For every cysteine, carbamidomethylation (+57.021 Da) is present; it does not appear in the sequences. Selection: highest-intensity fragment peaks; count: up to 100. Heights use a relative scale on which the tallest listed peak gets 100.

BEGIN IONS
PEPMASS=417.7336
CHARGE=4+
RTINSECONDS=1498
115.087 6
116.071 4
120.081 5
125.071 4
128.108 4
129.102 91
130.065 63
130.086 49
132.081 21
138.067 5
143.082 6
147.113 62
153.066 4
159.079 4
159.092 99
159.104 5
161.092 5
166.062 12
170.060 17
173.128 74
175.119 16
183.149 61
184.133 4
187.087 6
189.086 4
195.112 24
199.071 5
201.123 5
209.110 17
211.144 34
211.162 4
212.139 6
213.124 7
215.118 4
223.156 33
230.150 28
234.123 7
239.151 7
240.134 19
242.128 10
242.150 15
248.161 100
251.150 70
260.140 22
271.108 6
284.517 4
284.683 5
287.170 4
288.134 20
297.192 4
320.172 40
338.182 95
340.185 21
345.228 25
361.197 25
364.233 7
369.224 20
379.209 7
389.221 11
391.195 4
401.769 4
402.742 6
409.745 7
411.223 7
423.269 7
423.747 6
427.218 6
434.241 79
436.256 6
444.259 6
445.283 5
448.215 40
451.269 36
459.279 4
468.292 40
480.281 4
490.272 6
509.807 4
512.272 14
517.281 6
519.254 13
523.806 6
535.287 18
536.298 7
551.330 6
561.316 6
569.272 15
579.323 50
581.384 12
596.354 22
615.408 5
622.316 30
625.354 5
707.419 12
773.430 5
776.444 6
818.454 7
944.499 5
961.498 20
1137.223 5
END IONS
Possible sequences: {"SLHLQKPLESTWTK": "99%"}
Modifications: none | Chemical formula: C76H122N20O22 | Theoretical neutral mass: 1666.9043 Da | Bonds covered: 12 of 13 | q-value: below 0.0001 | Taxon: Homo sapiens
Labelled peaks: {"248.16": "y2", "159.09": "imm(W)", "338.18": "b3", "129.10": "y1-H2O", "434.24": "y3", "173.13": "a2", "251.15": "internal LH", "147.11": "y1", "183.15": "internal PL-CO", "579.32": "b5", "130.09": "y1-NH3", "320.17": "b3-H2O", "451.27": "b4", "211.14": "internal PL", "223.16": "internal LH-CO", "622.32": "y5", "230.15": "y2-H2O", "260.14": "internal TW-CO", "340.19": "internal PLE", "288.13": "internal TW", "961.50": "y8", "535.29": "y4", "209.11": "y3-NH3 2+", "242.15": "internal LQ", "707.42": "b6", "536.30": "y9-H2O 2+", "364.23": "internal LHL", "379.21": "internal HLQ", "423.27": "a4", "561.32": "b5-H2O", "427.22": "internal PLES", "523.81": "b9 2+", "551.33": "a5", "517.28": "y4-H2O", "402.74": "b7 2+", "161.09": "internal ST-CO", "201.12": "b2", "189.09": "internal ST", "459.28": "b8 2+", "116.07": "y2-NH3 2+"}

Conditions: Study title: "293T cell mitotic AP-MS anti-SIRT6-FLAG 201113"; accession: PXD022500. The sample derives from Homo sapiens. Experimental condition: strain: HEK293T; material: cells; treatment: paclitaxel (mitotic arrest); time: mitosis; medium: DMEM with 10% fetal bovine serum; extract: anti-FLAG immunoprecipitation, in-gel digest. The proteins underwent trypsin digestion. The instrument in this experiment was Q Exactive HF; ions were fragmented by HCD.